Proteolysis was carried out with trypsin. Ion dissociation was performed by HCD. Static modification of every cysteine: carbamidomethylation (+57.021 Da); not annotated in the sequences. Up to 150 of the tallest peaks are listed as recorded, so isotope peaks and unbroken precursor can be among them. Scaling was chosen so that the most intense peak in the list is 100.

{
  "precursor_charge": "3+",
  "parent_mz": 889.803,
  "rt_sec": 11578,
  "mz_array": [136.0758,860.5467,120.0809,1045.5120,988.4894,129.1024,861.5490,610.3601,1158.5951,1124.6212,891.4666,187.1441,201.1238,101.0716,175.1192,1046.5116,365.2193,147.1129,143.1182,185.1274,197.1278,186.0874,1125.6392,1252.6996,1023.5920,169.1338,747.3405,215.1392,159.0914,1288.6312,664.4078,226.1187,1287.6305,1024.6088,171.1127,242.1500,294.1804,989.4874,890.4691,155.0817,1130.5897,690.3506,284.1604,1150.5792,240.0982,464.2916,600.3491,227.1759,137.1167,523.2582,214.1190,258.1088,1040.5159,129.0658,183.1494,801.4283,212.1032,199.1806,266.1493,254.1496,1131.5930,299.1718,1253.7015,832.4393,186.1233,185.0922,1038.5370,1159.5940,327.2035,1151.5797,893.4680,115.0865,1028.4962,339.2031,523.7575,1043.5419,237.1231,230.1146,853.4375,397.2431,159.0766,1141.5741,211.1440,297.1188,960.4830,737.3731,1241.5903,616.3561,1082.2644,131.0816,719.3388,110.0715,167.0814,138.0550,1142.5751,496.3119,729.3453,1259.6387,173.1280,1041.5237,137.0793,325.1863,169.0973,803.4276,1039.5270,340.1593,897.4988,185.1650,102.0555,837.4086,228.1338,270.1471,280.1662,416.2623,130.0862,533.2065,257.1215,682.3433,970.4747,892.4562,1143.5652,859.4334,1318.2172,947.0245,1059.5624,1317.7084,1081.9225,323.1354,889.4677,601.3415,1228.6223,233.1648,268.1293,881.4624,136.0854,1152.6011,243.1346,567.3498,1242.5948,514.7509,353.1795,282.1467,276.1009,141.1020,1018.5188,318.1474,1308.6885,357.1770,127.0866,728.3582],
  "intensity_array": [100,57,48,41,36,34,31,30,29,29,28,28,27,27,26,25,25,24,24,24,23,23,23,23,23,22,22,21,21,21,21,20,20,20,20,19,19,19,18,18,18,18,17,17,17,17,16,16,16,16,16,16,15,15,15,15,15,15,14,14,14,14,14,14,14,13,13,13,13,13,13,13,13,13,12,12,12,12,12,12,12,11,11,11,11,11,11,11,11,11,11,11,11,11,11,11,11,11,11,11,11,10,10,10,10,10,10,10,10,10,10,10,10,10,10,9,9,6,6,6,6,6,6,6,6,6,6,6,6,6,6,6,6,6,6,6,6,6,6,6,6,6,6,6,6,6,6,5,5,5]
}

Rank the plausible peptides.
EDQRFALQGLEQGATYPVSLVAFK
Estimated confidence: 0.99

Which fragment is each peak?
[(136.0758, "Y immonium"), (120.0809, "F immonium"), (1045.5120, "b9"), (988.4894, "b8"), (129.1024, "y1-18"), (1158.5951, "b10"), (1124.6212, "y10"), (101.0716, "Q immonium"), (1046.5116, "b9 iso1"), (365.2193, "y3"), (147.1129, "y1"), (1252.6996, "y12"), (1023.5920, "y9"), (747.3405, "b6"), (1288.6312, "b11 iso1"), (664.4078, "y6"), (1287.6305, "b11"), (294.1804, "y2"), (989.4874, "b8 iso1"), (284.1604, "internal PVS"), (464.2916, "y4"), (523.2582, "b9(2+)"), (212.1032, "internal GAT-18"), (266.1493, "internal PVS-18"), (299.1718, "internal LQG"), (1253.7015, "y12 iso1"), (1159.5940, "b10 iso1"), (1028.4962, "b9-17"), (523.7575, "b9(2+) iso1"), (230.1146, "internal GAT"), (397.2431, "internal PVSL"), (1141.5741, "b10-17"), (1142.5751, "b10-17 iso1"), (496.3119, "internal PVSLV"), (729.3453, "b6-18"), (1259.6387, "a11"), (137.0793, "Y immonium iso1"), (803.4276, "y15-17(2+)"), (102.0555, "a1"), (130.0862, "y1-17"), (970.4747, "b8-18"), (567.3498, "internal PVSLVA"), (514.7509, "b9-17(2+)"), (728.3582, "b13-17(2+)")]

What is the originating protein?
Tenascin-N (TNN, Q9UQP3), residues 1022 to 1045.